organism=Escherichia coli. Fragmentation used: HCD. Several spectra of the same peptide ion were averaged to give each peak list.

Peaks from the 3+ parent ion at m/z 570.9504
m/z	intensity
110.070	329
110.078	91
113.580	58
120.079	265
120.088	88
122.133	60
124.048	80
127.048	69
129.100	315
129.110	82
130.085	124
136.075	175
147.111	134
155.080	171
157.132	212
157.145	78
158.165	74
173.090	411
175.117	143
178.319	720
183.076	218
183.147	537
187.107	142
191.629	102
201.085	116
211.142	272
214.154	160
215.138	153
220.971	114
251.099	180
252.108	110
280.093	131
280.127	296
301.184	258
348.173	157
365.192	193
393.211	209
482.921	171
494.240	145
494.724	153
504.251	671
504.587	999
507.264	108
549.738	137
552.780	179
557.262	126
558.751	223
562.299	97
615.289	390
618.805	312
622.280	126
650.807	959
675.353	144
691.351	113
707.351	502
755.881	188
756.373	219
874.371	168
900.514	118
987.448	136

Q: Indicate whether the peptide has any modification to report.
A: Yes, it carries oxidation on M14.

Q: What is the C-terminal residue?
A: Asparagine (N)

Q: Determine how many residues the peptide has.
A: 15 amino acid residues.

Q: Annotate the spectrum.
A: 110.070 is imm. H, 173.090 is a2, 183.076 is b2-H2O, 201.085 is b2, 280.093 is y2, 280.127 is b3-H2O, 393.211 is b4-H2O, 504.251 is y13(3+), 504.587 is y13(3+) M+1, 507.264 is y4, 549.738 is y9-H2O(2+), 558.751 is y9(2+), 615.289 is y10(2+), 618.805 is y11-CH4SO(2+), 622.280 is y5, 650.807 is y11(2+), 675.353 is y12-CH4SO(2+), 707.351 is y12(2+), 755.881 is y13(2+), 756.373 is y13(2+) M+1, 874.371 is y7, 987.448 is y8

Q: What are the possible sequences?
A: EAPLAIELDHDKVM(+15.99)N
Confidence: 0.99
Alternatives: none found